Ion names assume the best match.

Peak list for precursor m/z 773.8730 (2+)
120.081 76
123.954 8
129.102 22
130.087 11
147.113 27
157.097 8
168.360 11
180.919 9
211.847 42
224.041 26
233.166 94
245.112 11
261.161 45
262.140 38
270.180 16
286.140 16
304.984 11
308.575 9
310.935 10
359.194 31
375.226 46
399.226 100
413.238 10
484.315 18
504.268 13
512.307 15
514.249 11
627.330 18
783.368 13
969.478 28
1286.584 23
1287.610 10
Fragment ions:
y1 +K	147.113
y2 +D	262.140
y3 +P	359.194
y7	783.368
y9 +SV	969.478
y12 +TSE	1286.584
b2 +LF	261.161
y1-18	129.102
y1-17	130.087
y2-17	245.112
a2	233.166
Imm-F	120.081
Leading candidate: LFTSESVTEGHPDK
Confidence: high
Mass error: +0.2 ppm; Matched intensity: 51%; Bonds covered: 6 of 13; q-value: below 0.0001; Taxon: Bacillus subtilis; Stretches of unproven order: L1-F2, T3-E5, S6-V7, T8-H11

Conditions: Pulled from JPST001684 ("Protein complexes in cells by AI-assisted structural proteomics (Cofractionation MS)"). Sample: Bacillus subtilis subsp. subtilis str. 168. Sample conditions: strain: 168. The peptides come from proteins digested with trypsin. The mass spectrometer used for acquisition was Q Exactive.